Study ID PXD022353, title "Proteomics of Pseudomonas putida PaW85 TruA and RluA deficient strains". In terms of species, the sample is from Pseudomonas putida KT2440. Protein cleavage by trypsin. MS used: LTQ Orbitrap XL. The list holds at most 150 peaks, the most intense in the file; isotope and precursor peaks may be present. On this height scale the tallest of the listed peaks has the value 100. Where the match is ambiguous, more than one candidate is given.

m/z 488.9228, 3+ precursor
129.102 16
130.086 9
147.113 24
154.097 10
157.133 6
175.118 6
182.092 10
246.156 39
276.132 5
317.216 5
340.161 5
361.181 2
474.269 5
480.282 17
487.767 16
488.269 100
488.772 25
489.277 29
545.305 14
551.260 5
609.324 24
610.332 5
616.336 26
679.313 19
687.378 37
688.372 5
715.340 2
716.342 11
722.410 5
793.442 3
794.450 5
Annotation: {"175.118": "y1", "246.156": "y2", "361.181": "y3", "474.269": "y4", "545.305": "y5", "616.336": "y6", "687.378": "y7", "551.260": "b5", "276.132": "b5++", "679.313": "b6", "340.161": "b6++"}
ID: EHGVQQVAAAIDAR (0.99)
Modified residues: none
Calculated monoisotopic mass: 1463.7481 Da
Precursor error: -1.0 ppm
Explained intensity: 33%
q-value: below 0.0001
Protein: tRNA threonylcarbamoyladenosine biosynthesis protein TsaB (tsaB, Q88MR3)
Location: 106-119
Protein's organism: Pseudomonas putida
Precursor neutral mass: 1463.747 Da